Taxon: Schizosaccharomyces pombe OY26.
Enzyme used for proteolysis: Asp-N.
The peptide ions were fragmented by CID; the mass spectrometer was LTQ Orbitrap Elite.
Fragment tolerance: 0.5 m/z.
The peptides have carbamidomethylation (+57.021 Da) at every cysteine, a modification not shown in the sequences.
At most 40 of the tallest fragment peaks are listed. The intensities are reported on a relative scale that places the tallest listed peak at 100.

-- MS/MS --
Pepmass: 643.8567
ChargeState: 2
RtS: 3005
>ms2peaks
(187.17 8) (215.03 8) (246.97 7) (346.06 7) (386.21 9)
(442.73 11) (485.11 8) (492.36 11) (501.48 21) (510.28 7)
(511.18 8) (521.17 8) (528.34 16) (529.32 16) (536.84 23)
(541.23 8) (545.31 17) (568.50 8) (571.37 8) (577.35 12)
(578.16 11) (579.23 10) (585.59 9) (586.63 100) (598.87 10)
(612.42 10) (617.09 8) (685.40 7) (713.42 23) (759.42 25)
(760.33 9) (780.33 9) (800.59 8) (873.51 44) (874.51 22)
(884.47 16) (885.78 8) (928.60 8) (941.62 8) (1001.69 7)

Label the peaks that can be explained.
m/z 586.63: y12^2
m/z 873.51: y9
m/z 759.42: y8
m/z 536.84: y11^2
m/z 713.42: b7
m/z 874.51: y9 13C
m/z 501.48: y10^2
m/z 528.34: b5
m/z 492.36: y10-H2O^2
m/z 760.33: y8 13C
m/z 386.21: a4
m/z 800.59: b8
m/z 511.18: b5-NH3
m/z 928.60: b9
m/z 215.03: b2
m/z 187.17: a2
m/z 1001.69: y10
m/z 510.28: b5-H2O

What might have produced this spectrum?
DVAKNGKSQGLGL - firm